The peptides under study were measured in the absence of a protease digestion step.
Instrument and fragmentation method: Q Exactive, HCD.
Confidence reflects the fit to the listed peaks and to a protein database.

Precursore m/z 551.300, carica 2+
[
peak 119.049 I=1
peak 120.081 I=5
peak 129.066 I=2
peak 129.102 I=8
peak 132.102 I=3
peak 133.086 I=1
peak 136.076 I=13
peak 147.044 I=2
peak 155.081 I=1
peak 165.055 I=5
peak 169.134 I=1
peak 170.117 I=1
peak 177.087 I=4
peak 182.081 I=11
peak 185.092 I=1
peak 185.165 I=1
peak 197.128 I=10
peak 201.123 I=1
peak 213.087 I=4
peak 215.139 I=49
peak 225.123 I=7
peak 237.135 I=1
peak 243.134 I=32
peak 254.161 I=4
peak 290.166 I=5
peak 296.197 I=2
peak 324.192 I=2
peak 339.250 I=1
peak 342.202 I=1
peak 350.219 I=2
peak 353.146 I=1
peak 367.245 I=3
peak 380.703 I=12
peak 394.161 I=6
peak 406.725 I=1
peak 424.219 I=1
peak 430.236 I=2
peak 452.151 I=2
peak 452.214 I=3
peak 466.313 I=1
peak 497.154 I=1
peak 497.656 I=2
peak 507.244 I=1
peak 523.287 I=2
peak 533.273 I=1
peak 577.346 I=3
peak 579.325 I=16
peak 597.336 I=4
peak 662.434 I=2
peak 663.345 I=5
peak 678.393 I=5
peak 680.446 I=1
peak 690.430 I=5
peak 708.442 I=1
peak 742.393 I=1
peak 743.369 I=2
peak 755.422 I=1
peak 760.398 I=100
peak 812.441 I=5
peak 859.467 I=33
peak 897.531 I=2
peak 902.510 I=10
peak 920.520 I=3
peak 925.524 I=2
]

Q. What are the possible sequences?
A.
1. EIVPRLPDY (99%)

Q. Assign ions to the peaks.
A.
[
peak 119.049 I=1 ?
peak 120.081 I=5 ?
peak 129.066 I=2 ?
peak 129.102 I=8 ?
peak 132.102 I=3 ?
peak 133.086 I=1 ?
peak 136.076 I=13 imm Y
peak 147.044 I=2 ?
peak 155.081 I=1 ?
peak 165.055 I=5 ?
peak 169.134 I=1 internal-VP-CO
peak 170.117 I=1 ?
peak 177.087 I=4 ?
peak 182.081 I=11 y1
peak 185.092 I=1 internal-PD-CO
peak 185.165 I=1 ?
peak 197.128 I=10 internal-VP
peak 201.123 I=1 ?
peak 213.087 I=4 internal-PD
peak 215.139 I=49 a2
peak 225.123 I=7 b2-H2O
peak 237.135 I=1 ?
peak 243.134 I=32 b2
peak 254.161 I=4 internal-PR
peak 290.166 I=5 ?
peak 296.197 I=2 ?
peak 324.192 I=2 b3-H2O
peak 339.250 I=1 ?
peak 342.202 I=1 b3
peak 350.219 I=2 ?
peak 353.146 I=1 ?
peak 367.245 I=3 internal-PRL
peak 380.703 I=12 y6 2+
peak 394.161 I=6 y3
peak 406.725 I=1 ?
peak 424.219 I=1 ?
peak 430.236 I=2 y7 2+
peak 452.151 I=2 ?
peak 452.214 I=3 ?
peak 466.313 I=1 internal-IVPR
peak 497.154 I=1 ?
peak 497.656 I=2 ?
peak 507.244 I=1 y4
peak 523.287 I=2 ?
peak 533.273 I=1 ?
peak 577.346 I=3 b5-H2O
peak 579.325 I=16 internal-PRLPD
peak 597.336 I=4 ?
peak 662.434 I=2 ?
peak 663.345 I=5 y5
peak 678.393 I=5 ?
peak 680.446 I=1 a6
peak 690.430 I=5 b6-H2O
peak 708.442 I=1 b6
peak 742.393 I=1 y6-H2O
peak 743.369 I=2 y6-NH3
peak 755.422 I=1 ?
peak 760.398 I=100 y6
peak 812.441 I=5 ?
peak 859.467 I=33 y7
peak 897.531 I=2 ?
peak 902.510 I=10 b8-H2O
peak 920.520 I=3 b8
peak 925.524 I=2 ?
]

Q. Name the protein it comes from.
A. E3 ubiquitin-protein ligase RNF126 (RNF126, Q9BV68), residues 19 to 27.

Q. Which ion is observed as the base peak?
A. That's y6 at m/z 760.398, in other words the last 6 residues (PRLPDY), charge 1+.

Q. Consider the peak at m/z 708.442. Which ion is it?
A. Peak m/z 708.442 -> b6: the first 6 residues (EIVPRL), charge 1+.

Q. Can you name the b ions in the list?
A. b2, b3, b6 and b8.